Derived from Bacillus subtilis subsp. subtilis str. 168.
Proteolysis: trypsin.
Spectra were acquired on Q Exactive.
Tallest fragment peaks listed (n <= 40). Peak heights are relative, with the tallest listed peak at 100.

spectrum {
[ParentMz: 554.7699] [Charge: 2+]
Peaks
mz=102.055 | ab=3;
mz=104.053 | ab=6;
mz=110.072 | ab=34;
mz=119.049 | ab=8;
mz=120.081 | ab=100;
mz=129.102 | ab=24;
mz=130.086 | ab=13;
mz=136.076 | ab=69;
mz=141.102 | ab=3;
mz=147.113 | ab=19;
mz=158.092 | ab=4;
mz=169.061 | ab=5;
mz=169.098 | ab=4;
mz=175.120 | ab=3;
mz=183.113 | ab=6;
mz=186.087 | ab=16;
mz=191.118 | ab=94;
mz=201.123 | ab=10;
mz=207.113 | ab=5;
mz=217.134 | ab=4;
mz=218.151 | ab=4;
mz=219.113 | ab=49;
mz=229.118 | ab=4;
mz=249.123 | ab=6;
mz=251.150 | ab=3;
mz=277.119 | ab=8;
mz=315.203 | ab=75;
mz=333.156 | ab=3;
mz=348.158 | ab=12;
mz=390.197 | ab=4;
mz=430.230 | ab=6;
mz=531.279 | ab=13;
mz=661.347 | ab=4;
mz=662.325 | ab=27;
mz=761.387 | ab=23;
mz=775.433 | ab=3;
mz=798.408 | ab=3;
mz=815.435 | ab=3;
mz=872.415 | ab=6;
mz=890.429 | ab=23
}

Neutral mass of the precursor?
1107.525 Da, where the mass equals 2 times (m/z − 1.00728).

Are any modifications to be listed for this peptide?
None.

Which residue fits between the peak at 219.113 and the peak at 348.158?
Difference 129.045, in line with glutamate (E) (residue mass 129.043).

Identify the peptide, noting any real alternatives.
AFEVMTDPAK
Certainty: 0.99

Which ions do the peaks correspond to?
[(102.055, "E immonium"), (104.053, "M immonium"), (120.081, "F immonium"), (129.102, "y1-H2O"), (130.086, "y1-NH3"), (141.102, "int(PA-CO)"), (147.113, "y1"), (169.098, "int(PA)"), (191.118, "a2"), (201.123, "y2-NH3"), (218.151, "y2"), (219.113, "b2"), (229.118, "int(EV)"), (249.123, "int(FE-CO)"), (277.119, "int(FE)"), (315.203, "y3"), (348.158, "b3"), (430.230, "y4"), (531.279, "y5"), (662.325, "y6"), (761.387, "y7"), (872.415, "y8-H2O"), (890.429, "y8")]

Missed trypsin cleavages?
It has none.

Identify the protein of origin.
3D-(3,5/4)-trihydroxycyclohexane-1,2-dione hydrolase (iolD, P42415), residues 170 to 179.